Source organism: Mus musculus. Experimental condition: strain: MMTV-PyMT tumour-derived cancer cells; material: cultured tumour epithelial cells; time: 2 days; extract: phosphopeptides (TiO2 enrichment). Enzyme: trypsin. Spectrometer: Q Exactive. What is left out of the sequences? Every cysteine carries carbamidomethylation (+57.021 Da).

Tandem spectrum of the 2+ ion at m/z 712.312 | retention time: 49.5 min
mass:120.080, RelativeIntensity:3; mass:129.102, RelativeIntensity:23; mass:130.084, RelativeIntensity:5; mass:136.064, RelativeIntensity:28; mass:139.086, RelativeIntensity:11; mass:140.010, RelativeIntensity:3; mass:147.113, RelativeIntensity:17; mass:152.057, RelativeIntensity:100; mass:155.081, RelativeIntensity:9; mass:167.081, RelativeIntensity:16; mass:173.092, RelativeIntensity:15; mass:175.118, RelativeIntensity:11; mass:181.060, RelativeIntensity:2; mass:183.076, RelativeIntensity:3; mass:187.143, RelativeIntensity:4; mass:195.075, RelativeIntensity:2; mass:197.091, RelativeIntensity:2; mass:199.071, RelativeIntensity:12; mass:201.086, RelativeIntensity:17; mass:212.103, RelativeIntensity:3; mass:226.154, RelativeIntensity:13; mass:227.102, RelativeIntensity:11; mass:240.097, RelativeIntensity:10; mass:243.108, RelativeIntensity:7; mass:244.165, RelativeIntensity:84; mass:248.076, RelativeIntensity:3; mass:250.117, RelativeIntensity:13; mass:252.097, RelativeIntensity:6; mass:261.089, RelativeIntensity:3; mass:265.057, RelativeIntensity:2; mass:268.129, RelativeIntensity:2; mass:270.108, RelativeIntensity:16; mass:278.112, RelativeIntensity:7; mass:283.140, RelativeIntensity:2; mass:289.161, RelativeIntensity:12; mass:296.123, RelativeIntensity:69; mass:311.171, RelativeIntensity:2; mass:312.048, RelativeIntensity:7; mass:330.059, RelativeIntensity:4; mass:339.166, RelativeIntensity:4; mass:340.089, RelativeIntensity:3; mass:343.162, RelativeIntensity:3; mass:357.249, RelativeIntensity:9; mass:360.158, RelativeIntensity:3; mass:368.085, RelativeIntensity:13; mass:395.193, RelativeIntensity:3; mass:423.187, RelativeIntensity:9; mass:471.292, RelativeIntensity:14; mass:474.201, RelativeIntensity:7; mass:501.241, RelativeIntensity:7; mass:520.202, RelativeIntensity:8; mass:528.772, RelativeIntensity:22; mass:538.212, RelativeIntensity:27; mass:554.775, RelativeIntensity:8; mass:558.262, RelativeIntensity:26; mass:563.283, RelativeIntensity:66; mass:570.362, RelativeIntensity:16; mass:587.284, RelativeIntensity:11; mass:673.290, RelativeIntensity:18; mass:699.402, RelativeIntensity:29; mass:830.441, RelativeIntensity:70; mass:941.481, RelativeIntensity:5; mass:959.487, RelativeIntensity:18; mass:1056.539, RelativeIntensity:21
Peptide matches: {"AES(ph)PEMEVNLPK": 0.99}
Modified residues: phosphorylation on S3; Chemical formula: C57H95N14O24PS; Theoretical neutral mass: 1422.6102 Da; Bonds covered: 10 of 11; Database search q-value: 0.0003; From protein: AHNAK nucleoprotein (Ahnak, E9Q616); Position in protein: 891-902
Fragment matches: 244.17 (y2) | 830.44 (y7) | 563.28 (y10-H3PO4++) | 699.40 (y6) | 129.10 (y1-H2O) | 528.77 (y9++) | 1056.54 (y9) | 959.49 (y8) | 201.09 (b2) | 147.11 (y1) | 570.36 (y5) | 270.11 (b3-H3PO4) | 173.09 (a2) | 471.29 (y4) | 226.15 (y2-H2O) | 368.09 (b3) | 227.10 (PE internal) | 357.25 (y3) | 474.20 (MEVN internal) | 941.48 (y8-H2O) | 130.08 (y1-NH3) | 183.08 (b2-H2O) | 343.16 (EVN internal) | 340.09 (a3) | 360.16 (MEV internal) | 261.09 (EM internal) | 265.06 (S(ph)P internal)